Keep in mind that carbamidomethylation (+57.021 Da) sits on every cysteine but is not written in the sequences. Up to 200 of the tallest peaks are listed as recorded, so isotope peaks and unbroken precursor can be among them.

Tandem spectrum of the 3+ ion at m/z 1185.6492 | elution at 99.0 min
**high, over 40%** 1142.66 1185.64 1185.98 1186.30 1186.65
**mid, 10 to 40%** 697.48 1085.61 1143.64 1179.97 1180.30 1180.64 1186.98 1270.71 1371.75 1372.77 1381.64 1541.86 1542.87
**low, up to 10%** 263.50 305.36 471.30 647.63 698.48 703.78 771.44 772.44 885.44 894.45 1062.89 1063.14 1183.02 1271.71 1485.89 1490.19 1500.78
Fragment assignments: 1185.98 precursor^3 13C, 1186.65 precursor^3 13C3, 1186.30 precursor^3 13C2, 1142.66 y11, 1185.64 precursor^3, 1541.86 y15, 1542.87 y15 13C, 1371.75 y13, 1180.30 precursor-NH3^3 13C, 1180.64 precursor-NH3^3 13C2, 697.48 y6, 1270.71 y12, 1085.61 y10, 1179.97 precursor-NH3^3, 885.44 b16-H2O^2, 1271.71 y12 13C, 1500.78 b13, 471.30 y4, 894.45 b16^2, 698.48 y6 13C, 771.44 y15^2
Candidate peptides:
#1 EVLTDNNLGQRLFGETILGLTQGSVSDLLARPK [0.90]
Mods: none | Elemental formula: C155H260N44O51 | Calculated mass: 3553.9104 Da | Precursor mass error: +4.3 ppm | Protein: Homeobox protein cut-like 1 (CUX1, P39880) | Observed mass: 3553.926 Da | Order taken from the database: E1-F13, G14-T16, G19-L20, S24-D27, A30-K33

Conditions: The sample material stems from Homo sapiens. Sample conditions: strain: U2OS; treatment: untreated; time: 0 h; extract: His10-SUMO-2 conjugate purification (denaturing). Protease: trypsin. These are HCD spectra.